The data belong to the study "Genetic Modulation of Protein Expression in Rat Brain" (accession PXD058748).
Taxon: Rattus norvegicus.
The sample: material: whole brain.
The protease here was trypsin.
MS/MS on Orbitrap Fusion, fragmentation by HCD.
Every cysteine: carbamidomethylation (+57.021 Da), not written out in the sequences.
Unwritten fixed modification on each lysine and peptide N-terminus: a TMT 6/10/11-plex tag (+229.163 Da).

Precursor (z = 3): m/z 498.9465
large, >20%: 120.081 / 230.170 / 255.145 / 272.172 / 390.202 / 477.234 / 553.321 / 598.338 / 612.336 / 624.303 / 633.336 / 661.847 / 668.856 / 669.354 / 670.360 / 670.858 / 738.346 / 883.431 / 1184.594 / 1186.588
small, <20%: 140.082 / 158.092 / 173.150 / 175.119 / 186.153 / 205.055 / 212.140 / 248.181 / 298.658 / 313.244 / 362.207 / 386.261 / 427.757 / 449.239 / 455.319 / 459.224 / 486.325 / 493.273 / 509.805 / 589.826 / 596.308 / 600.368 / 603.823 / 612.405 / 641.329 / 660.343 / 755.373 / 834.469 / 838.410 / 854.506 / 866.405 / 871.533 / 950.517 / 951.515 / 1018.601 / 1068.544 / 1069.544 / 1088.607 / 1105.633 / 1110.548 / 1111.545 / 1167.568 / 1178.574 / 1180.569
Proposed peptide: CSFNQKPR
Estimated confidence: very strong
Molecular formula: C59[13C]8H109N17[15N]2O17S; Monoisotopic mass: 1493.8179 Da; Intensity explained: 45%; Backbone bonds with an ion: 7 of 7; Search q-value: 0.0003; Source protein: FXYD domain-containing ion transport regulator 6 (Fxyd6, Q91XV6); Organism: Rattus norvegicus; Measured neutral mass: 1493.818 Da; Stretches of unproven order: none
Assigned peaks: y1 175.119, y2 272.172, y5 871.533, y6 1018.601, y6^2 509.805, y7 1105.633, y7^2 553.321, b1 390.202, b2 477.234, b3 624.303, b4 738.346, b5 866.405, b6^2 612.336, y1-NH3 158.092, y2-NH3 255.145, y3-NH3 612.405, y5-NH3 854.506, y5-NH3^2 427.757, y7-NH3 1088.607, b2-H2O 459.224, b6-NH3^2 603.823, a1 362.207, a2 449.239, a3 596.308, a5 838.410, precursor-NH3^3 493.273, int NQK 600.368, immonium F 120.081, intact tag 230.170